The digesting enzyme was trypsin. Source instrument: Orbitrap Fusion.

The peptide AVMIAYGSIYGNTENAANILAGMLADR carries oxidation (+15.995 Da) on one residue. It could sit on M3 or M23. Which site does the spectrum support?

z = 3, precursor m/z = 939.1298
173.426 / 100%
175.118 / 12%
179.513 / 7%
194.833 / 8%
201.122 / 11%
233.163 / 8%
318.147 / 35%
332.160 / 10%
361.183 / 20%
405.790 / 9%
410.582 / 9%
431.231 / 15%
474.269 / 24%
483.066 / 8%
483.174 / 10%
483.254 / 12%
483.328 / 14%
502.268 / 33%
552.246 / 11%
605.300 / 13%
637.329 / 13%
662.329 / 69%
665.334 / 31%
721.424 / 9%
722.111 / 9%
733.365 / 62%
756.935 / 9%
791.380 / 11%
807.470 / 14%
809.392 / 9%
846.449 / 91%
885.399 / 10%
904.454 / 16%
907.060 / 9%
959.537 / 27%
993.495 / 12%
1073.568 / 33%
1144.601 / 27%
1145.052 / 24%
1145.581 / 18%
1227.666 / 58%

On the basis of y6 at 662.329, y7 at 733.365 and y8 at 846.449, the site that fits is M3, not M23. Assigned site M3: AVM(+15.99)IAYGSIYGNTENAANILAGMLADR.

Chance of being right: 0.99
What each peak is:
* 175.118 = y1
* 361.183 = y3
* 474.269 = y4
* 605.300 = y5
* 662.329 = y6
* 733.365 = y7
* 846.449 = y8
* 959.537 = y9
* 1073.568 = y10
* 1144.601 = y11
* 318.147 = b3
* 431.231 = b4
* 502.268 = b5
* 665.334 = b6
* 809.392 = b8
* 791.380 = b8-18
* 904.454 = b9-18
* 201.122 = internal SI